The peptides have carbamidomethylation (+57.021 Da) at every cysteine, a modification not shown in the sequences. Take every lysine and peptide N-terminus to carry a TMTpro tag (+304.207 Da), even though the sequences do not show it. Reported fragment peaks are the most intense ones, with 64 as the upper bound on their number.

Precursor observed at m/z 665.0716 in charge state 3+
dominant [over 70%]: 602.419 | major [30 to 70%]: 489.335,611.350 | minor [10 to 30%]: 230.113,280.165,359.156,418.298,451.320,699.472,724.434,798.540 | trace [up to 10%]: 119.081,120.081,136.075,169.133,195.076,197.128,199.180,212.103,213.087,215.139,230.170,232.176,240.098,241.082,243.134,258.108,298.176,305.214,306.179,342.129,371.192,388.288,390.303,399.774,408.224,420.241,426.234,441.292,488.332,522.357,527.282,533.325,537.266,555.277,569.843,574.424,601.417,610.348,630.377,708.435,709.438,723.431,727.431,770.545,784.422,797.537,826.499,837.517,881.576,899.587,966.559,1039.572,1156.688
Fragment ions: y1 +K at 451.32, y2 +C at 611.35, y2++ at 306.18, y3 +I at 724.43, y4 +L at 837.52, y5 +E at 966.56, b1 +I at 418.30, b2 +A at 489.34, b3 +I at 602.42, b4 +P at 699.47, b5 +V at 798.54, b6 +T at 899.59, b8 +QE at 1156.69, b6-H2O at 881.58, a1 at 390.30, a3 at 574.42, a5 at 770.55, int(PV-CO) at 169.13, int(PV) at 197.13, int(TQ-H2O) at 212.10, int(EL-CO) at 215.14, int(TQ) at 230.11, int(QE-H2O) at 240.10, int(EL) at 243.13, int(QE) at 258.11, int(PVT-H2O) at 280.17, int(PVT) at 298.18, int(TQE) at 359.16, int(QEL) at 371.19, int(PVTQ) at 426.23, int(PVTQE) at 555.28, whole tag at 305.21
Candidates:
- IAIPVTQELICK (prob. 99%)
Modified residues: only the fixed ones
Elemental formula: C78[13C]14H159N17[15N]4O24S
Theoretical neutral mass: 1992.1939 Da
Precursor error: -0.4 ppm
Share of listed intensity explained: 83%
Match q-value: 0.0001
Measured neutral mass: 1992.193 Da

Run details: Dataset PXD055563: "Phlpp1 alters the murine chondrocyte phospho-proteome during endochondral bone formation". The sample material stems from Mus musculus. Experimental condition: material: chondrocytes; extract: total protein (unenriched); fraction: 04. Cleavage enzyme: trypsin. Instrument for these spectra: Orbitrap Fusion Lumos.